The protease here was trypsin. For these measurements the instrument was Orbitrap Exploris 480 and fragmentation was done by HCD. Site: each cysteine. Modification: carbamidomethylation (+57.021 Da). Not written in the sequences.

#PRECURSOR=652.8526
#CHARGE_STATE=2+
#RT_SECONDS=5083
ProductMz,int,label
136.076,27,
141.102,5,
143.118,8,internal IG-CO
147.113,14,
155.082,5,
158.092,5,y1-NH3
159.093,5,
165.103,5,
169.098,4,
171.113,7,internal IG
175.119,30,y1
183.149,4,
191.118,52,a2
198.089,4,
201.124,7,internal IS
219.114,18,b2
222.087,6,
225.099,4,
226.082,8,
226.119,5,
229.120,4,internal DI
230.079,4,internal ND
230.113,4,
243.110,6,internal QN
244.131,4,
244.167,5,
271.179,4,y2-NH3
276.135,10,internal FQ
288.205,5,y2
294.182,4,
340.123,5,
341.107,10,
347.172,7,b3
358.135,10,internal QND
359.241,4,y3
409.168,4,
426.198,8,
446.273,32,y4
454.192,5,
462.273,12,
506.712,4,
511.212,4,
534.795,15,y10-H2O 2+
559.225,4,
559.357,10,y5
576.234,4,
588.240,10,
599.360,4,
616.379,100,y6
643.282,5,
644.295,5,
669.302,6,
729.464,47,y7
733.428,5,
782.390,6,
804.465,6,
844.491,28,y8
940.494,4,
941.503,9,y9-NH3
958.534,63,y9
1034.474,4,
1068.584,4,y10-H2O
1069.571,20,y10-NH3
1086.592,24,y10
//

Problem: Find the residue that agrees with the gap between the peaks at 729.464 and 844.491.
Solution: Delta = 115.027; match: aspartate (D) (residue mass 115.027).

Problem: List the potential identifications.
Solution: AFQNDIGISALR (confidence 99%)

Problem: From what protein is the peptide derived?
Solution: Rab-GAP TBC domain-containing protein (A0A8R2DQC0), residues 536 to 547 (shared; other genes: 1).